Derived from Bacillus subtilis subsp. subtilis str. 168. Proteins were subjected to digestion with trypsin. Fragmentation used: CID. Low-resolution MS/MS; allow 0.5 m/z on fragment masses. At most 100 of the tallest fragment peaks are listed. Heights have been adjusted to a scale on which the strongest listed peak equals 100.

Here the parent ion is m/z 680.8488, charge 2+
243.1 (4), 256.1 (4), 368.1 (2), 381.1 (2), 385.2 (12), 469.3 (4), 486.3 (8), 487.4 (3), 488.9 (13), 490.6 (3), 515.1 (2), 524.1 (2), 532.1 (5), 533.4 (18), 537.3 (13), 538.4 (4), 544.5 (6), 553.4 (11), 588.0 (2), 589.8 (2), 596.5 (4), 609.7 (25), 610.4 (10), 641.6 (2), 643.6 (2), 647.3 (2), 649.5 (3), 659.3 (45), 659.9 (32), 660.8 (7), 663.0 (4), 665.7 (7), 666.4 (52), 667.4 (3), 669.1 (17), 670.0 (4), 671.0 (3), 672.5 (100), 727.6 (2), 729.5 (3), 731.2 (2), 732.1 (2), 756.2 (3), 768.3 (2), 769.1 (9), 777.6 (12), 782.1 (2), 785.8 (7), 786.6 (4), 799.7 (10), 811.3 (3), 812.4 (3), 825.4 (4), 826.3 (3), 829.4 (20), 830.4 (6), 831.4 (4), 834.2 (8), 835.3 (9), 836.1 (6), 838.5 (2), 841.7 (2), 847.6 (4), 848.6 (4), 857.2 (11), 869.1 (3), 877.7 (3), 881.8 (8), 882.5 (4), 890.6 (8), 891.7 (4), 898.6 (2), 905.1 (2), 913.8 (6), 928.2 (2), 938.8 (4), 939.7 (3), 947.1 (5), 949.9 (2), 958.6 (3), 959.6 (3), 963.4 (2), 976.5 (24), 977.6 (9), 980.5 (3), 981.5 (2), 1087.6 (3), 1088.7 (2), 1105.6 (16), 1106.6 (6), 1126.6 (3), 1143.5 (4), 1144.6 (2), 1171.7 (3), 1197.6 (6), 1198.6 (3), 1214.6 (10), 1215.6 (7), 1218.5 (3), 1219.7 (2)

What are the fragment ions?
  537.3 y4
  666.4 y5
  829.4 y6
  976.5 y7
  488.9 y7^2
  1105.6 y8
  553.4 y8^2
  1218.5 y9
  609.7 y9^2
  256.1 b2
  385.2 b3
  980.5 b7
  1143.5 b8
  1214.6 b9
  812.4 y6-NH3
  1087.6 y8-H2O
  1197.6 b9-NH3
  538.4 y4 isotope
  830.4 y6 isotope
  977.6 y7 isotope
  981.5 b7 isotope
  1088.7 y8-H2O isotope
  1106.6 y8 isotope
  1144.6 b8 isotope
  1198.6 b9-NH3 isotope
  1215.6 b9 isotope
  1219.7 y9 isotope

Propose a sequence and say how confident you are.
[Carbamyl]-VIEFYERYAK
Confidence in the match: very likely, 90%
Close rivals: none